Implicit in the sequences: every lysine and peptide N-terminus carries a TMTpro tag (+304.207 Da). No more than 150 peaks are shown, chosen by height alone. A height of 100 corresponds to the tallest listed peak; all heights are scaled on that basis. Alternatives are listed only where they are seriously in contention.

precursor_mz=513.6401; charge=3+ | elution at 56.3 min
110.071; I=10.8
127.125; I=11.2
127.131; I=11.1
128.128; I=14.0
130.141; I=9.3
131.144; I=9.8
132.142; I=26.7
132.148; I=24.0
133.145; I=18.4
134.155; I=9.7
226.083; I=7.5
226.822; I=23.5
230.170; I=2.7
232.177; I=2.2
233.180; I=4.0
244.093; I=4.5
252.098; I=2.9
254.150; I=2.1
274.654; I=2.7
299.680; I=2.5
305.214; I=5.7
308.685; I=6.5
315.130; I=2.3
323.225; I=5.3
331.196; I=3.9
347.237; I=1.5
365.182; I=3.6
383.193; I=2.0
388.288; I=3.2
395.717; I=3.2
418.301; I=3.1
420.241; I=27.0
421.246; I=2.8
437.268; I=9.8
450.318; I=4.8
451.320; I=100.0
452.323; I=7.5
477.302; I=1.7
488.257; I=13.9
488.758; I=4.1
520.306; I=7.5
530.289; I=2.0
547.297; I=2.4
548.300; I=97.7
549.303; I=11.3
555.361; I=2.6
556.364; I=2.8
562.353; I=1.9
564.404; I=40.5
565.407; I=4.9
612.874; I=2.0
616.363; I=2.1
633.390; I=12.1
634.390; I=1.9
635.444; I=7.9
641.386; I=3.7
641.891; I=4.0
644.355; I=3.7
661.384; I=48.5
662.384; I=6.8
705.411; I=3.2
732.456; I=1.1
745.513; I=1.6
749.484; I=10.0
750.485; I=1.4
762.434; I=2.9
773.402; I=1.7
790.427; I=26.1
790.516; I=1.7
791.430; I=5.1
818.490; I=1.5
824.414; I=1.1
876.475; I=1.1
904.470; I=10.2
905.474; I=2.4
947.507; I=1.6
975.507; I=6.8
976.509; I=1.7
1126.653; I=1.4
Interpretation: DQIENAIK
Match probability: 99%
Modified residues: only the fixed ones; Calculated monoisotopic mass: 1537.8961 Da; Error: +1.5 ppm; Explained intensity: 80%; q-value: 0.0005
Peak labels: 127.13 = reporter ion | 127.13 = reporter ion | 128.13 = reporter ion | 130.14 = reporter ion | 131.14 = reporter ion | 132.14 = reporter ion | 132.15 = reporter ion | 133.15 = reporter ion | 134.16 = reporter ion | 226.08 = int(EN-18) | 244.09 = int(EN) | 305.21 = tag ion | 315.13 = int(ENA) | 420.24 = b(1) | 421.25 = b(1) iso1 | 451.32 = y(1) | 452.32 = y(1) iso1 | 520.31 = a(2) | 530.29 = b(2)-18 | 548.30 = b(2) | 549.30 = b(2) iso1 | 564.40 = y(2) | 565.41 = y(2) iso1 | 633.39 = a(3) | 634.39 = a(3) iso1 | 635.44 = y(3) | 644.36 = b(3)-17 | 661.38 = b(3) | 662.38 = b(3) iso1 | 732.46 = y(4)-17 | 749.48 = y(4) | 750.49 = y(4) iso1 | 762.43 = a(4) | 773.40 = b(4)-17 | 790.43 = b(4) | 791.43 = b(4) iso1 | 876.48 = a(5) | 904.47 = b(5) | 905.47 = b(5) iso1 | 947.51 = a(6) | 975.51 = b(6) | 976.51 = b(6) iso1

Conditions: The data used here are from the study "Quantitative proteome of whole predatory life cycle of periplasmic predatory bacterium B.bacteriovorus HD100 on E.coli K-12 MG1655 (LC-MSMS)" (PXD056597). This sample is of Bdellovibrio bacteriovorus HD100 origin. Conditions of this sample: strain: HD100 and K-12 MG1655; material: cell pellet; genotype: wild type; medium: Ca/HEPES buffer. Proteolysis was carried out with trypsin. The instrument in this experiment was Orbitrap Fusion Lumos.